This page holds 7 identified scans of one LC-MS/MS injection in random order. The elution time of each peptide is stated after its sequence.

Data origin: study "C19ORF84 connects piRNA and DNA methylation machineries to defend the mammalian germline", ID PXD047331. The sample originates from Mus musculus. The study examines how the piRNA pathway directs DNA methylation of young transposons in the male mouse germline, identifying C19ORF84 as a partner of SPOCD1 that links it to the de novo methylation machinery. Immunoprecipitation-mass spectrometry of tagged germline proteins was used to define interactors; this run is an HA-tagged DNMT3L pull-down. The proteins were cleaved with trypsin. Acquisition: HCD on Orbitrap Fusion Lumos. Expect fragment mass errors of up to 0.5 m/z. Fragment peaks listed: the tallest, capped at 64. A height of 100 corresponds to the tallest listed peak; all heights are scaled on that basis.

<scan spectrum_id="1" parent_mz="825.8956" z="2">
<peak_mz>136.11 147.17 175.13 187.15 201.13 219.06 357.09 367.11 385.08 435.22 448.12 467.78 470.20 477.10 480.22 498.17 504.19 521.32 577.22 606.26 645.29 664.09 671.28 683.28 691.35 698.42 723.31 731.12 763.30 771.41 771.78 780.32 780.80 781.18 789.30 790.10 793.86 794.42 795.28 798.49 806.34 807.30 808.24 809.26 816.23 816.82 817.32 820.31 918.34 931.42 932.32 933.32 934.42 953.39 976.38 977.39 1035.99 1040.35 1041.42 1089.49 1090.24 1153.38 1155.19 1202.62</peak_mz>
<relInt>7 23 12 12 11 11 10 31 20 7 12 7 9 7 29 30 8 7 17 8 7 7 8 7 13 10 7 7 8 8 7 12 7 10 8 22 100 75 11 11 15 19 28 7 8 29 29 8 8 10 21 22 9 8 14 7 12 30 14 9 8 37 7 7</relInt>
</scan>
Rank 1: (pyro)-QTATILSM(ox)DKDC(cam)LR
Confidence: confident
Competing matches: none
Assigned peaks: 175.13 -> y(1); 357.09 -> a(4); 367.11 -> b(4)-H2O; 385.08 -> b(4); 448.12 -> y(3); 470.20 -> a(5); 477.10 -> y(7)++; 480.22 -> b(5)-H2O; 498.17 -> b(5); 577.22 -> y(9)++; 691.35 -> y(5); 698.42 -> b(7); 789.30 -> y(6)-NH3; 806.34 -> y(6); 816.82 -> p-H2O++; 932.32 -> a(9); 953.39 -> y(7); 1040.35 -> y(8); 1041.42 -> y(8) M+1; 1153.38 -> y(9)
RT: 97.0 min

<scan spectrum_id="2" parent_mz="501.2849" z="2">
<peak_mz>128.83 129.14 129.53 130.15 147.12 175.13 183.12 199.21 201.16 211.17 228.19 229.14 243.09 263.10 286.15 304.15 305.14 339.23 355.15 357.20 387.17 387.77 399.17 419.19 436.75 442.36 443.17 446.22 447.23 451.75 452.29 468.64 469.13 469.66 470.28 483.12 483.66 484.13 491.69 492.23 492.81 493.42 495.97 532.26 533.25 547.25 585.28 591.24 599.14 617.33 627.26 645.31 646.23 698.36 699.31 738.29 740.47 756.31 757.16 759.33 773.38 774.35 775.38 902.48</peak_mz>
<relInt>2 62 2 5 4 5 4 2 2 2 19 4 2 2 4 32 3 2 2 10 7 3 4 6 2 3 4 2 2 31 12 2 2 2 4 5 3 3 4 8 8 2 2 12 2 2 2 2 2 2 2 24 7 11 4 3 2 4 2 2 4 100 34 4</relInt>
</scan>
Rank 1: VKEIIDER
Confidence: confident
Competing matches: none
Assigned peaks: 175.13 -> y(1); 211.17 -> b(2)-NH3; 228.19 -> b(2); 286.15 -> y(2)-H2O; 304.15 -> y(2); 339.23 -> b(3)-H2O; 357.20 -> b(3); 387.77 -> y(6)++; 419.19 -> y(3); 451.75 -> y(7)++; 452.29 -> b(4)-H2O; 470.28 -> b(4); 492.23 -> p-H2O++; 532.26 -> y(4); 533.25 -> y(4) M+1; 627.26 -> y(5)-H2O; 645.31 -> y(5); 646.23 -> y(5) M+1; 698.36 -> b(6); 699.31 -> b(6) M+1; 756.31 -> y(6)-H2O; 757.16 -> y(6)-H2O M+1; 774.35 -> y(6); 775.38 -> y(6) M+1; 902.48 -> y(7)
RT: 51.3 min

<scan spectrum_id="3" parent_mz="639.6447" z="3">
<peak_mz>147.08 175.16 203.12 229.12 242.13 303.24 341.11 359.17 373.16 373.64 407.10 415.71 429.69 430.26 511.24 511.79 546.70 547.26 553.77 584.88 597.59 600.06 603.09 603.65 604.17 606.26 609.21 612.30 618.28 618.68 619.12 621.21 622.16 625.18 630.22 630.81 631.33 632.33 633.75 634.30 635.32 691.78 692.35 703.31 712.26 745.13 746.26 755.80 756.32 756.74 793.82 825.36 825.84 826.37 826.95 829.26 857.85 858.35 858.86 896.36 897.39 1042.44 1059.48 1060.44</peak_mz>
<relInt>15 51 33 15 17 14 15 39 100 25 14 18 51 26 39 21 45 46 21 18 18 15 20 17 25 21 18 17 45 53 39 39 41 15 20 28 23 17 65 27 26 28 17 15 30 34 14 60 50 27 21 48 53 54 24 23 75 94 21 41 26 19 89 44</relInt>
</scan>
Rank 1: TTGM(ox)GAIYGM(ox)AQATIDRK
Confidence: confident
Competing matches: none
Assigned peaks: 147.08 -> y(1); 175.16 -> a(2); 203.12 -> b(2); 242.13 -> b(3)-H2O; 303.24 -> y(2); 407.10 -> b(4); 553.77 -> y(10)++; 606.26 -> y(17)+++; 630.22 -> b(7)-H2O; 633.75 -> p-H2O+++; 691.78 -> y(12)++; 703.31 -> y(6); 755.80 -> y(14)++; 829.26 -> y(15)++; 858.35 -> y(16)++
RT: 76.0 min

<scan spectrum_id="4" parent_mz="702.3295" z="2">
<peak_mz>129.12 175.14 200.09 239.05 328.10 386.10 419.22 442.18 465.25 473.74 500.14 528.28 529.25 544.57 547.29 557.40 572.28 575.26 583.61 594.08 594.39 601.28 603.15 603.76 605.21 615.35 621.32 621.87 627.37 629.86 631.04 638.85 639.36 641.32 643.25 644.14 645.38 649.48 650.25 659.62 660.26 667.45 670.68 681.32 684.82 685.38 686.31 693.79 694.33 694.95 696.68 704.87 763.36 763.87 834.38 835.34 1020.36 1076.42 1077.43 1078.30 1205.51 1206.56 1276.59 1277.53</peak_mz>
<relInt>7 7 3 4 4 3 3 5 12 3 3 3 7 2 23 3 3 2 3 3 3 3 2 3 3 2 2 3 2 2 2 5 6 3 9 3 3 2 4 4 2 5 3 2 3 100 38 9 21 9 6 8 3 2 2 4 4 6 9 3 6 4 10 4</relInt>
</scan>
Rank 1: KAQGGQASEEGADR
Confidence: confident
Competing matches: none
Assigned peaks: 175.14 -> y(1); 200.09 -> b(2); 328.10 -> b(3); 442.18 -> b(5); 529.25 -> y(5)-H2O; 547.29 -> y(5); 641.32 -> b(7); 763.36 -> y(7); 834.38 -> y(8); 1076.42 -> y(11)
RT: 30.3 min

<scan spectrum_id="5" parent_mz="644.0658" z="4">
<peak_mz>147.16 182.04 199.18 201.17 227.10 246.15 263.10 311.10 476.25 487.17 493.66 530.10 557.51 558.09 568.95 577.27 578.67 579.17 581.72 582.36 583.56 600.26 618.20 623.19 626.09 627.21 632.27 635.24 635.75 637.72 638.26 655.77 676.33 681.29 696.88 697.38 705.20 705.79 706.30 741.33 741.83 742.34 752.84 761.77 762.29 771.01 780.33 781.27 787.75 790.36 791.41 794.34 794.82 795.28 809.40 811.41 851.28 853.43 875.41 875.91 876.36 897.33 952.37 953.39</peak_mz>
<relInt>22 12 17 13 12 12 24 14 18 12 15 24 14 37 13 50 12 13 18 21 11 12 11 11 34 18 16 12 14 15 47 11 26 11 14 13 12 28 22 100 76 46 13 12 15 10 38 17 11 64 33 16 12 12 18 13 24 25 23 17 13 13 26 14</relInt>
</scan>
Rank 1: DM(ox)VSFEVPDHHVLVTASNDGFIK
Confidence: confident
Competing matches: none
Assigned peaks: 147.16 -> y(1); 263.10 -> b(2); 579.17 -> y(5); 632.27 -> y(12)++; 655.77 -> b(11)++; 705.20 -> b(12)++; 761.77 -> b(13)++; 780.33 -> y(7); 781.27 -> y(7) M+1; 811.41 -> b(14)++; 851.28 -> y(8); 875.41 -> y(16)++; 897.33 -> b(16)++; 952.37 -> y(9); 953.39 -> y(9) M+1
RT: 114.3 min

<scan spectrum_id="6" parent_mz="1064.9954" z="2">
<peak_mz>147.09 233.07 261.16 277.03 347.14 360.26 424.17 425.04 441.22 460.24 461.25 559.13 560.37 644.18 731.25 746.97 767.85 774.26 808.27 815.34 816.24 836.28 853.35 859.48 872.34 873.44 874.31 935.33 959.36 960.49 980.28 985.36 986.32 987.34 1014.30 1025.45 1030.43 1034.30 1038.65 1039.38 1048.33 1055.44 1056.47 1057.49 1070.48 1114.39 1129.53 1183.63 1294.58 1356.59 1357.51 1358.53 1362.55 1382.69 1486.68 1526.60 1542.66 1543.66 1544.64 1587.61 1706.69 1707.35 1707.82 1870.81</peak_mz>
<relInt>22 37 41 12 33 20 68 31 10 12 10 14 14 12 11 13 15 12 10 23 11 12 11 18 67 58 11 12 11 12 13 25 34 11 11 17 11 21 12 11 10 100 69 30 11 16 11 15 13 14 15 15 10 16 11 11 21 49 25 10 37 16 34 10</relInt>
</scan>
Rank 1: M(ox)LYYGENQELGPEEIAEK
Confidence: confident
Competing matches: none
Assigned peaks: 147.09 -> y(1); 233.07 -> a(2); 261.16 -> b(2); 347.14 -> y(3); 424.17 -> b(3); 460.24 -> y(4); 559.13 -> a(4); 644.18 -> b(5); 815.34 -> y(7); 816.24 -> y(7) M+1; 853.35 -> y(15)++; 872.34 -> y(8); 935.33 -> y(16)++; 985.36 -> y(9); 1114.39 -> y(10); 1356.59 -> y(12); 1357.51 -> y(12) M+1; 1542.66 -> y(14)
RT: 105.5 min

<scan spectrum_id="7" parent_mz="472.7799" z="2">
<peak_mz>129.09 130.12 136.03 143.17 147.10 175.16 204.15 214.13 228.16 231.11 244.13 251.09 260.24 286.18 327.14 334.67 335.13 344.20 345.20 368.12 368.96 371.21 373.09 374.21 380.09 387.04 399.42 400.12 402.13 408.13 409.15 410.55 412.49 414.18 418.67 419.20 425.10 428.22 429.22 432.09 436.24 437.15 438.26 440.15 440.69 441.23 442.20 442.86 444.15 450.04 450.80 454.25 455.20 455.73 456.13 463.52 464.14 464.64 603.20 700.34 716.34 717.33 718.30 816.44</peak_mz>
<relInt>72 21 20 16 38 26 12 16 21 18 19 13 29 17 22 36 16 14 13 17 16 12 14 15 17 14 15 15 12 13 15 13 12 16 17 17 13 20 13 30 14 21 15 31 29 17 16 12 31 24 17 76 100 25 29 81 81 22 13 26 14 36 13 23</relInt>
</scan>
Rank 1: KVQGTNLGK
Confidence: probable
Competing matches: none
Assigned peaks: 129.09 -> y(1)-H2O; 147.10 -> y(1); 204.15 -> y(2); 228.16 -> b(2); 464.14 -> p-H2O++; 717.33 -> y(7); 718.30 -> y(7) M+1; 816.44 -> y(8)
RT: 37.2 min